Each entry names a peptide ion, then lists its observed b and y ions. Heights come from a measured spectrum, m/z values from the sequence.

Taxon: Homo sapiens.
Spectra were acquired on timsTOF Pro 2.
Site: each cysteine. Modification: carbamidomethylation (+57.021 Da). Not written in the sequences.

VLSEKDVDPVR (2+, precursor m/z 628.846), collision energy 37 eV
- 371.240|100 <y3>
- 700.362|78 <y6>
- 486.267|76 <y4>
- 771.425|65 <b7>
- 1044.532|63 <y9>
- 828.457|61 <y7>
- 957.500|55 <y8>
- 429.234|51 <b4>
- 300.192|50 <b3>
- 1157.616|49 <y10>
- 585.336|43 <y5>
- 886.452|42 <b8>
- 672.356|41 <b6>
- 1082.573|14 <b10>

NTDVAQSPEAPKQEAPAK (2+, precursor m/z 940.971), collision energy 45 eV
- 716.321|100 <b7>
- 501.230|82 <b5>
- 386.240|54 <y4>
- 1165.621|48 <y11>
- 1013.453|47 <b10>
- 868.489|34 <y8>
- 1068.568|31 <y10>
- 1252.653|30 <y12>
- 939.526|24 <y9>
- 629.289|20 <b6>
- 1451.749|11 <y14>
- 430.193|6 <b4>

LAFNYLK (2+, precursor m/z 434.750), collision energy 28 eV
- 684.372|100 <y5>
- 755.409|98 <y6>
- 722.387|72 <b6>
- 537.303|60 <y4>
- 609.303|57 <b5>
- 423.260|23 <y3>

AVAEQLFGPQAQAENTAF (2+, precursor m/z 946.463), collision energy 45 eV
- 759.404|100 <b7>
- 612.335|88 <b6>
- 1076.501|70 <y10>
- 499.251|44 <b5>
- 1133.522|34 <y11>
- 652.294|33 <y6>
- 913.478|31 <b9>
- 816.425|30 <b8>
- 1041.536|30 <b10>
- 1393.675|30 <y13>
- 371.193|28 <b4>
- 452.214|25 <y4>
- 581.257|24 <y5>
- 851.389|23 <y8>
- 1240.632|23 <b12>
- 780.352|22 <y7>
- 1112.573|21 <b11>
- 338.171|20 <y3>
- 1280.591|18 <y12>
- 1554.755|15 <b15>
- 1440.712|9 <b14>
- 1311.669|8 <b13>

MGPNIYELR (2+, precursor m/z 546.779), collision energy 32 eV
- 580.309|100 <y4>
- 417.246|60 <y3>
- 807.436|53 <y6>
- 904.489|51 <y7>
- 693.393|51 <y5>
- 961.510|43 <y8>
- 286.122|22 <b3>
- 288.203|17 <y2>
- 918.439|16 <b8>
- 676.312|12 <b6>
- 400.165|6 <b4>
- 513.249|6 <b5>

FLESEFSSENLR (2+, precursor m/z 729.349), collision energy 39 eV
- 390.202|100 <b3>
- 705.353|85 <y6>
- 981.464|42 <y8>
- 531.289|33 <y4>
- 1068.496|32 <y9>
- 402.246|30 <y3>
- 618.321|30 <y5>
- 1197.538|28 <y10>
- 606.277|27 <b5>
- 261.160|26 <b2>
- 852.421|25 <y7>
- 477.234|24 <b4>
- 753.345|17 <b6>

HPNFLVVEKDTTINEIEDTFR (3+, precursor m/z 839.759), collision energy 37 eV
- 780.389|100 <y6>
- 235.119|92 <b2>
- 496.230|85 <b4>
- 640.835|83 <b11++>
- 691.359|77 <b12++>
- 909.431|66 <y7>
- 619.307|65 <y10++>
- 791.391|64 <y13++>
- 667.305|63 <y5>
- 1048.021|61 <b18++>
- 1136.558|60 <y9>
- 1142.079|57 <y19++>
- 708.383|53 <b6>
- 807.451|53 <b7>
- 1023.474|53 <y8>
- 423.235|50 <y3>
- 936.494|48 <b8>
- 954.981|48 <y16++>
- 538.262|42 <y4>
- 1453.681|40 <y12>
- 1237.606|18 <y10>
- 1190.605|8 <y20++>

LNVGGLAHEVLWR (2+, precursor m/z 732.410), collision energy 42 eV
- 839.452|100 <y6>
- 1137.616|96 <y10>
- 573.351|74 <y4>
- 474.282|73 <y3>
- 228.134|72 <b2>
- 1350.728|58 <y12>
- 361.198|56 <y2>
- 702.393|48 <y5>
- 990.537|47 <b10>
- 554.330|45 <b6>
- 1080.595|45 <y9>
- 1236.685|44 <y11>
- 910.489|42 <y7>
- 891.468|40 <b9>

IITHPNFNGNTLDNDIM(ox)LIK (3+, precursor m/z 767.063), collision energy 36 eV
- 596.318|100 <y10++>
- 977.497|78 <y8>
- 520.316|70 <y4>
- 963.954|65 <b17++>
- 1037.007|60 <y18++>
- 497.759|58 <b9++>
- 469.248|57 <b8++>
- 917.954|55 <y16++>
- 605.304|52 <b11++>
- 545.794|50 <y9++>
- 862.470|50 <y7>
- 1077.038|48 <b19++>
- 833.895|48 <b15++>
- 1305.672|43 <y11>
- 633.400|42 <y5>
- 554.780|40 <b10++>
- 489.252|39 <y8++>
- 748.427|38 <y6>
- 1090.581|34 <y9>
- 1093.549|34 <y19++>
- 1108.553|32 <b10>
- 937.489|32 <b8>
- 465.282|27 <b4>
- 676.378|27 <b6>
- 1362.693|26 <y12>
- 1191.629|24 <y10>
- 1322.685|24 <b12>
- 719.360|20 <b13++>
- 1209.601|18 <b11>
- 653.340|12 <y11++>
- 823.446|6 <b7>
- 373.281|5 <y3>
- 994.510|5 <b9>